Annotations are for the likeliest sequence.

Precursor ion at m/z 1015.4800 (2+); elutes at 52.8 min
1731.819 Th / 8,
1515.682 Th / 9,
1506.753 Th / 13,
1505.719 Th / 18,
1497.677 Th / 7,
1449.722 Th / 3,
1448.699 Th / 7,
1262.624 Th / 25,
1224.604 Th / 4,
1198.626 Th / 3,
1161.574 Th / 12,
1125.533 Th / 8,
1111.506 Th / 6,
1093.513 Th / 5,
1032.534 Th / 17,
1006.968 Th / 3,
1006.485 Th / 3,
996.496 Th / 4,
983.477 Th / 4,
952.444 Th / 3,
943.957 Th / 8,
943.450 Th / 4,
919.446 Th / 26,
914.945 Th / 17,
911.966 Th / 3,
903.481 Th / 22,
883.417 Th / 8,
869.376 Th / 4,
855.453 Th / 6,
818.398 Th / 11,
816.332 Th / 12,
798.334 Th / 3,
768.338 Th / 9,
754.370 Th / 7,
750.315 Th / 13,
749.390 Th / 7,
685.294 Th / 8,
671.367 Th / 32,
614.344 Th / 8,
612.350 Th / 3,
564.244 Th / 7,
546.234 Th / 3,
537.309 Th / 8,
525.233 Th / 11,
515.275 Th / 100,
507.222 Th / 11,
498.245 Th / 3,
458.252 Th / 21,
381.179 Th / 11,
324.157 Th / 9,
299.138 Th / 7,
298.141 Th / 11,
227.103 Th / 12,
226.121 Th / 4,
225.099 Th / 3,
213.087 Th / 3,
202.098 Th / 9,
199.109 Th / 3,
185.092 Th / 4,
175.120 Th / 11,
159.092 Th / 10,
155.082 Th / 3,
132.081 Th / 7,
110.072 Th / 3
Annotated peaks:
175.120,y1
458.252,y3
515.275,y4
614.344,y5
671.367,y6
818.398,y7
919.446,y8
1032.534,y9
1161.574,y10
1262.624,y11
1448.699,y12
1505.719,y13
1731.819,y15
914.945,y16++
943.450,y17++
299.138,b4
525.233,b6
768.338,b8
869.376,b9
1111.506,b11
1515.682,b15
498.245,y4-NH3
855.453,y8-CH4SO
1198.626,y11-CH4SO
507.222,b6-H2O
564.244,b7-H2O
750.315,b8-H2O
1093.513,b11-H2O
1497.677,b15-H2O
983.477,precursor-CH4SO++
1006.485,precursor-H2O++
1006.968,precursor-NH3++
155.082,internal-GP
199.109,internal-PE-CO
227.103,internal-PE
324.157,internal-PPE
381.179,internal-GPPE
159.092,imm W
943.957,y17++ 13C
Proposed peptide: GSGPPEGWTELTM(+15.99)GVGPWR (very high, 99%)
Modified residues: oxidation on M13; Elemental formula: C90H132N24O28S; Error: +4.5 ppm; Protein match: FK506-binding protein-like (FKBPL, Q9UIM3); Species: Homo sapiens; Precursor neutral mass: 2028.945 Da; Order not fixed by the main ion series: G1-S2, P5-E6, P17-W18

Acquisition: Species sampled: Homo sapiens. Acquired with HCD fragmentation.